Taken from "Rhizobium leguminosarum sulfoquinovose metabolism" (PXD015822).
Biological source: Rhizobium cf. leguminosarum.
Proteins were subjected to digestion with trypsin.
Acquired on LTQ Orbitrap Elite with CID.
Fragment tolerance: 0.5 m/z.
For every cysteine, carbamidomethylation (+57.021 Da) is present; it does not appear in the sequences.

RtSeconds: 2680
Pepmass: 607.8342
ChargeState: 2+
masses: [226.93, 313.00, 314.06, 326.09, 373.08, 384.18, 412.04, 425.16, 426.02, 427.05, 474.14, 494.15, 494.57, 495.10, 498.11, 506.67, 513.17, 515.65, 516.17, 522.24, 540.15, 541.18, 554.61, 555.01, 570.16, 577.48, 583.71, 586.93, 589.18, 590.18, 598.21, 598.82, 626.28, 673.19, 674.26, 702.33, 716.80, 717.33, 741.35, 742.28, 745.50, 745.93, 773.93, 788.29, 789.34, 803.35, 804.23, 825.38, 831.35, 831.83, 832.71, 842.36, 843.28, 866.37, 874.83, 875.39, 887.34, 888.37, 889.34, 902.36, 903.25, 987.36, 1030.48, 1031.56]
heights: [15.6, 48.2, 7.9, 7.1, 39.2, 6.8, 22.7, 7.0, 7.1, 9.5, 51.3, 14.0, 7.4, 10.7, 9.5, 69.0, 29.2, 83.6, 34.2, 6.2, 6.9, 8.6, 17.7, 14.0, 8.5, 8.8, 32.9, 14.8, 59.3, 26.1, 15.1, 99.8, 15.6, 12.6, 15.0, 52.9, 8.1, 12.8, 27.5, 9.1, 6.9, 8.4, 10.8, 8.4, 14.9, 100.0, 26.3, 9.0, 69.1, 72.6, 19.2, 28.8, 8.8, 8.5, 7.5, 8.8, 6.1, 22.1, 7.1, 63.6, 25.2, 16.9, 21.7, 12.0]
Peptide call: ALQVTLDTPEK, confident
Mods: none | Molecular formula: C53H91N13O19 | Mass error: -1.3 ppm | Matched intensity: 56% | Precursor neutral mass: 1213.654 Da
Assigned peaks: 313.00 -> b3, 373.08 -> y3, 384.18 -> a4, 412.04 -> b4, 474.14 -> y4, 513.17 -> b5, 515.65 -> y9^2, 589.18 -> y5, 590.18 -> y5 M+1, 598.82 -> precursor-H2O^2, 626.28 -> b6, 702.33 -> y6, 741.35 -> b7, 742.28 -> b7 M+1, 803.35 -> y7, 804.23 -> y7 M+1, 825.38 -> b8-NH3, 842.36 -> b8, 843.28 -> b8 M+1, 902.36 -> y8, 903.25 -> y8 M+1, 1030.48 -> y9, 1031.56 -> y9 M+1